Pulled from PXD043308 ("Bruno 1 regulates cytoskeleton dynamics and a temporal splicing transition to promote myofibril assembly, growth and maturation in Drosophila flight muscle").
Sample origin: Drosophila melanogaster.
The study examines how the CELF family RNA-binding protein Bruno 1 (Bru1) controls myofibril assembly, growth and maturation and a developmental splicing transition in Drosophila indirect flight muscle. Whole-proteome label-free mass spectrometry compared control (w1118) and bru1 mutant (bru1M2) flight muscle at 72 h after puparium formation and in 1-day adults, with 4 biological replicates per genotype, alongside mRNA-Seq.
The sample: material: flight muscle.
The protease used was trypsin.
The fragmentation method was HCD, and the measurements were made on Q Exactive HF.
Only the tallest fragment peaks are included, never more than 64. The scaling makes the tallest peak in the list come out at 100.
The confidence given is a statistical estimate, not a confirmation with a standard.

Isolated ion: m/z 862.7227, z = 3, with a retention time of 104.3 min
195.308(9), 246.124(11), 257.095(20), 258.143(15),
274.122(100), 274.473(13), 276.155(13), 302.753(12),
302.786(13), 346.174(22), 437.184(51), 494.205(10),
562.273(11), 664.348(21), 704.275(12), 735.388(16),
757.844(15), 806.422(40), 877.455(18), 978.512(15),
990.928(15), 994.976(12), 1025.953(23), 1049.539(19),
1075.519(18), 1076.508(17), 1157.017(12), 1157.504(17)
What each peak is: b2 = 274.122 | b3 = 437.184 | y8 = 806.422 | y19^2+ = 1025.953 | y6 = 664.348 | y11 = 1049.539 | y9 = 877.455 | y20^2+ = 1075.519 | y7 = 735.388 | y2-H2O = 258.143 | y10 = 978.512 | y2 = 276.155 | y21^2+ = 1157.017 | a2 = 246.124 | internal C(cam)YVA = 494.205
Call: LC(cam)YVALDFEQEM(ox)ATAAASTSLEK + a sodium ion in place of a proton (+21.982 Da) (site open) (confidence 0.40)
Observed mass: 2585.146 Da